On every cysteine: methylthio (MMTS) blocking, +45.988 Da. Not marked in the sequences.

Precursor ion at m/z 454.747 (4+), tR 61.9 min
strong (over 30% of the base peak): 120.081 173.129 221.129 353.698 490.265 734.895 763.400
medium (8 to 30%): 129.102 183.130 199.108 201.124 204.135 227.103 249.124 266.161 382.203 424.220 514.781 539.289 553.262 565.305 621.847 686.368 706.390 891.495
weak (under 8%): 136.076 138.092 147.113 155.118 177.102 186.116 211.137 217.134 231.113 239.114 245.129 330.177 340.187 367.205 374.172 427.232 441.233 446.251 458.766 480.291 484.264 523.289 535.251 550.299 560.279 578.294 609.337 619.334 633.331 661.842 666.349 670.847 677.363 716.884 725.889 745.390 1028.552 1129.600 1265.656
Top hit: VTFPEITHKPIEGYGK 0.99
Calculated monoisotopic mass: 1814.9567 Da
Bond coverage: 13 of 15
Observed mass: 1814.959 Da
Order not shown by the fragments: V1-T2, G13-Y14
Matched peaks: 147.113 -> y1; 204.135 -> y2; 424.220 -> y4; 553.262 -> y5; 666.349 -> y6; 763.400 -> y7; 382.203 -> y7^2; 891.495 -> y8; 446.251 -> y8^2; 1028.552 -> y9; 514.781 -> y9^2; 1129.600 -> y10; 565.305 -> y10^2; 621.847 -> y11^2; 686.368 -> y12^2; 734.895 -> y13^2; 490.265 -> y13^3; 539.289 -> y14^3; 201.124 -> b2; 129.102 -> y1-18; 535.251 -> y5-18; 745.390 -> y7-18; 677.363 -> y12-18^2; 725.889 -> y13-18^2; 427.232 -> b4-18; 716.884 -> b13-17^2; 173.129 -> a2; 199.108 -> internal PE-28; 217.134 -> internal FP-28; 221.129 -> internal TF-28; 227.103 -> internal PE; 231.113 -> internal TF-18; 239.114 -> internal TH; 245.129 -> internal FP; 249.124 -> internal TF; 266.161 -> internal HK; 340.187 -> internal PEI; 374.172 -> internal FPE; 441.233 -> internal PEIT; 480.291 -> internal ITHK; 578.294 -> internal PEITH; 706.390 -> internal PEITHK; 120.081 -> immonium F; 136.076 -> immonium Y

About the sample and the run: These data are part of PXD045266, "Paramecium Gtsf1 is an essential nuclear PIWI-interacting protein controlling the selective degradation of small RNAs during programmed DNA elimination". Sample origin: Paramecium triaurelia. Sample conditions: strain: 51; material: whole cells; time: about 1.5 h before onset of autogamy; extract: anti-FLAG immunoprecipitation. The proteins had been digested by trypsin. The mass spectrometer was LTQ Orbitrap Elite.